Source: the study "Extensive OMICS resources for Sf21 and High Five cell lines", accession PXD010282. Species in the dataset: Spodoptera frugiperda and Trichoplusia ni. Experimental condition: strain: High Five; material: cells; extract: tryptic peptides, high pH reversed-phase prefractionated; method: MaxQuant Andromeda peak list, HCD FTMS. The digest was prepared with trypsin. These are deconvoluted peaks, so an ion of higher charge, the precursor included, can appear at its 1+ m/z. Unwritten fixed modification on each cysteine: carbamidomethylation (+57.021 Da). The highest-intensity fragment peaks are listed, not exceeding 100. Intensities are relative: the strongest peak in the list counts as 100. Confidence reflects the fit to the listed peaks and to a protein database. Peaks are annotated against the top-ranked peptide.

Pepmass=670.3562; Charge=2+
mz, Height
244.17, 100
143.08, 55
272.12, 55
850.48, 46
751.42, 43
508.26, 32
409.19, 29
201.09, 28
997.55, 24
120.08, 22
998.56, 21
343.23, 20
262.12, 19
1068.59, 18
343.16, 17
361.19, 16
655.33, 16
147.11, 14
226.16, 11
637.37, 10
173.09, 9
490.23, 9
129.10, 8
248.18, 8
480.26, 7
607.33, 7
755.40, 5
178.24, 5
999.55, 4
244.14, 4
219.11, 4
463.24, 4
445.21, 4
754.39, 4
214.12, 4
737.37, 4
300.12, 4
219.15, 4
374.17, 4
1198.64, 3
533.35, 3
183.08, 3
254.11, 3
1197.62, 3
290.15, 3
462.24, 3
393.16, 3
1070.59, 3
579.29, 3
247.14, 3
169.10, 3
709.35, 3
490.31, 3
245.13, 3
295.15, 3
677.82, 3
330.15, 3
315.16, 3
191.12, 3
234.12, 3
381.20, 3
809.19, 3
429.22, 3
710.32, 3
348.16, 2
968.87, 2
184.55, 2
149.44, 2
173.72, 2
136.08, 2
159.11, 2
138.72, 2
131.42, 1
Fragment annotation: y1 +K 147.11; y2 +P 244.17; y3 +V 343.23; y4 +F 490.31; y5 +F 637.37; y6 +N 751.42; y7 +V 850.48; y8 +F 997.55; y9 +A 1068.59; y10 +E 1197.62; b2 +AA 143.08; b3 +E 272.12; b4 +A 343.16; b5 +F 490.23; y1-H2O 129.10; y2-H2O 226.16; b3-H2O 254.11; a4 315.16; a5 462.24; int AE-CO 173.09; int AE-H2O 183.08; int AF-CO 191.12; int AE 201.09; int VN 214.12; int AF 219.11; int FV-CO 219.15; int NF-CO 234.12; int FV 247.14; int NF 262.12; int FF 295.15; int EAF-H2O 330.15; int EAF 348.16; int FVN 361.19; int NFF 409.19; int FVNF 508.26; imm(F) 120.08
Interpretation: AAEAFVNFFVPK 0.99
Modified residues: none
Formula: C66H94N14O16
Theoretical neutral mass: 1338.6972 Da
Mass error: +0.5 ppm
Explained intensity: 80%
Bonds covered: 10 of 11
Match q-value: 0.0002
Observed mass: 1338.698 Da
Residues the ladder does not order: none